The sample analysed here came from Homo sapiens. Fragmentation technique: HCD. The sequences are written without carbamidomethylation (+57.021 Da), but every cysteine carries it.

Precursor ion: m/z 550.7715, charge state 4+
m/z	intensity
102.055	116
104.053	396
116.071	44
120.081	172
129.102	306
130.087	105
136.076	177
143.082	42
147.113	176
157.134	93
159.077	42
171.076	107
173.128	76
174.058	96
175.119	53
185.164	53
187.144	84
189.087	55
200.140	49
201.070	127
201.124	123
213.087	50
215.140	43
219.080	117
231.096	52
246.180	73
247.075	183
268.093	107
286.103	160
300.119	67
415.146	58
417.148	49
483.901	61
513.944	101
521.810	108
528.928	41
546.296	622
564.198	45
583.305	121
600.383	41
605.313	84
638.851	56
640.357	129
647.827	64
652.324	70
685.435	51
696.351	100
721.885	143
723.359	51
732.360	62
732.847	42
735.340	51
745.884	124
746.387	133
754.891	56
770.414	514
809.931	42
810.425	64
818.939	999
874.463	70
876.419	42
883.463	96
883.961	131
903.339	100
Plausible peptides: {"MDSTEPPYSQKRYEEIVK": 0.90}
Molecular formula: C96H150N24O33S
Intensity explained: 63%
Observed mass: 2199.057 Da
Labelled peaks:
102.055	116	E immonium
104.053	396	M immonium
116.071	44	?
120.081	172	?
129.102	306	y1-H2O
130.087	105	y1-NH3
136.076	177	Y immonium
143.082	42	?
147.113	176	y1
157.134	93	?
159.077	42	?
171.076	107	internal ST-H2O
173.128	76	?
174.058	96	?
175.119	53	?
185.164	53	?
187.144	84	?
189.087	55	internal ST
200.140	49	?
201.070	127	?
201.124	123	?
213.087	50	internal TE-H2O
215.140	43	?
219.080	117	a2
231.096	52	internal TE
246.180	73	y2
247.075	183	b2
268.093	107	?
286.103	160	?
300.119	67	?
415.146	58	?
417.148	49	b4-H2O
483.901	61	?
513.944	101	y12+++
521.810	108	?
528.928	41	?
546.296	622	y13+++
564.198	45	b5
583.305	121	?
600.383	41	?
605.313	84	?
638.851	56	?
640.357	129	y10++
647.827	64	?
652.324	70	?
685.435	51	?
696.351	100	?
721.885	143	y11++
723.359	51	?
732.360	62	?
732.847	42	?
735.340	51	?
745.884	124	?
746.387	133	?
754.891	56	?
770.414	514	y12++
809.931	42	y13-H2O++
810.425	64	y13-NH3++
818.939	999	y13++
874.463	70	y14-H2O++
876.419	42	?
883.463	96	y14++
883.961	131	y14++ iso1
903.339	100	?